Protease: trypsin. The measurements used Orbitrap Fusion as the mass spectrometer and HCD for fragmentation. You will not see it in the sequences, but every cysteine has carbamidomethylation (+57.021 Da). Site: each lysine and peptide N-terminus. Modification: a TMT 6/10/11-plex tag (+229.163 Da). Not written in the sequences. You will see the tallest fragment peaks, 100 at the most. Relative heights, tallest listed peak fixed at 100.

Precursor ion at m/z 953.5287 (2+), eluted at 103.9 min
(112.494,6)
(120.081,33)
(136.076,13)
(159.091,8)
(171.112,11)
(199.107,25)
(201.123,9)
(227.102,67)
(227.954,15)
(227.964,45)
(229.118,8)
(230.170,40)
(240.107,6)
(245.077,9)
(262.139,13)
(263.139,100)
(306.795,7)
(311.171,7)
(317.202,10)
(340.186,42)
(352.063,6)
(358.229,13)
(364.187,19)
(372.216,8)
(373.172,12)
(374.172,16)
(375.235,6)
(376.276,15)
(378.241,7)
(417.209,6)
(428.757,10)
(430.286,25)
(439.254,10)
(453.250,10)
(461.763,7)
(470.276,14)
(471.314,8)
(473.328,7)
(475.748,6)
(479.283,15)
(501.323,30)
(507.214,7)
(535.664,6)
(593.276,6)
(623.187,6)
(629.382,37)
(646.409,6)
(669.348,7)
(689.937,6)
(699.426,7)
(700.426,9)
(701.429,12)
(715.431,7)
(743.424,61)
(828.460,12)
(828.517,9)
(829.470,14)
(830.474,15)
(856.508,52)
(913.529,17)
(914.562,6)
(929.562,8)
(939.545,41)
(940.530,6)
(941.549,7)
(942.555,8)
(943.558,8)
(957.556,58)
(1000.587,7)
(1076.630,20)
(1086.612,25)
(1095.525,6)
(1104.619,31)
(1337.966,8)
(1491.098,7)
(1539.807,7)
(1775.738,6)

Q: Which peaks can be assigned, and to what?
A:
immonium F	120.081
internal TP-28	171.112
internal TP	199.107
internal VT	201.123
internal PE	227.102
cleaved tag	230.170
y2	263.139
b1	317.202
internal PEL	340.186
y3	364.187
internal FPE	374.172
b2	430.286
internal PELV	439.254
a3	473.328
b3	501.323
b4	629.382
a5	715.431
b5	743.424
a6	828.517
b6	856.508
a7	929.562
b7-18	939.545
b7-17	940.530
b7	957.556
a8	1076.630
b8-18	1086.612
b8	1104.619

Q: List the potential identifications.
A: SIAQNLTFPELVTPF - very high

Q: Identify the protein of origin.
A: DNA-directed RNA polymerase II subunit RPB1 (Polr2A, P04052), residues 375 to 389 (other genes whose proteins hold it: 1).